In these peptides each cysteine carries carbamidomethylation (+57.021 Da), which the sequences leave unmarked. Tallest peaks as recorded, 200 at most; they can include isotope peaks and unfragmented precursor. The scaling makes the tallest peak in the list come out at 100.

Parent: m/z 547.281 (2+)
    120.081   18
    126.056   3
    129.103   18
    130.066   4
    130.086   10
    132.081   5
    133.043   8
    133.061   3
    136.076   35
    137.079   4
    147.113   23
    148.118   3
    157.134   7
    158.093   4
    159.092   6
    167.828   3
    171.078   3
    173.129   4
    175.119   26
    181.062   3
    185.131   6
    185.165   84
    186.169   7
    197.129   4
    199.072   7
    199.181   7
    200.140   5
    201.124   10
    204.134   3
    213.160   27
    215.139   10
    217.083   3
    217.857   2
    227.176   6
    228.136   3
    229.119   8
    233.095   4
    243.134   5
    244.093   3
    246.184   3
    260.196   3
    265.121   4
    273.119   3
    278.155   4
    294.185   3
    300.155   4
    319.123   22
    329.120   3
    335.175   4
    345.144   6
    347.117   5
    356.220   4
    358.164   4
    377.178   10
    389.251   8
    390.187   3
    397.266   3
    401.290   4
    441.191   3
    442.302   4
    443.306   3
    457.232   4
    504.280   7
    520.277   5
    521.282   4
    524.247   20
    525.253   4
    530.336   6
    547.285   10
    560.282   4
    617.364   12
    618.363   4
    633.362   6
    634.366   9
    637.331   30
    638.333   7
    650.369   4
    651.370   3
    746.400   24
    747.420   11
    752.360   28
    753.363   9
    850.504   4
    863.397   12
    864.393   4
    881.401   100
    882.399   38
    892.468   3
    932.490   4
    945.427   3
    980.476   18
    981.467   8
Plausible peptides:
#1 LVEDLFSDR [0.99]
Modifications: none
Share of listed intensity explained: 53%
Cleavages seen: 7 of 8
Order not fixed by the main ion series: S7-D8
Fragment ions: imm(F) = 120.081 | y(1)-NH3 = 158.093 | y(1) = 175.119 | a(2) = 185.165 | a(2) iso1 = 186.169 | int. VE-CO = 201.124 | b(2) = 213.160 | int. VE = 229.119 | y(2)-NH3 = 273.119 | int. EDL = 358.164 | y(3) = 377.178 | b(4) = 457.232 | y(4) = 524.247 | y(4) iso1 = 525.253 | y(5) = 637.331 | y(5) iso1 = 638.333 | y(6) = 752.360 | y(6) iso1 = 753.363 | y(7)-H2O = 863.397 | y(7)-H2O iso1 = 864.393 | y(7) = 881.401 | y(7) iso1 = 882.399 | y(8) = 980.476
Likely co-fragmented peptide: CWELDTLR [z=2] - b(2) = 347.117 | y(3) = 389.251 | y(4) = 504.280 | y(5) = 617.364 | y(7) = 932.490

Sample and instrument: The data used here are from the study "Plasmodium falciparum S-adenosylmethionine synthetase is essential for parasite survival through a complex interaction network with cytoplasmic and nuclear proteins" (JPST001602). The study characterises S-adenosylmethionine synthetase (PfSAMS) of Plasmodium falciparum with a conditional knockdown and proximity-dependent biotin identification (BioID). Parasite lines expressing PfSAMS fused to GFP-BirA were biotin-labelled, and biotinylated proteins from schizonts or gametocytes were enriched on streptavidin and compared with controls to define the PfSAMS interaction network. Recorded for this sample: organism: Plasmodium falciparum; strain: NF54; extract: streptavidin pull-down of biotinylated proteins; method: nanoLC-MS/MS Orbitrap Exploris 480 DDA positive mode. The protease here was trypsin. Precursors were fragmented using HCD.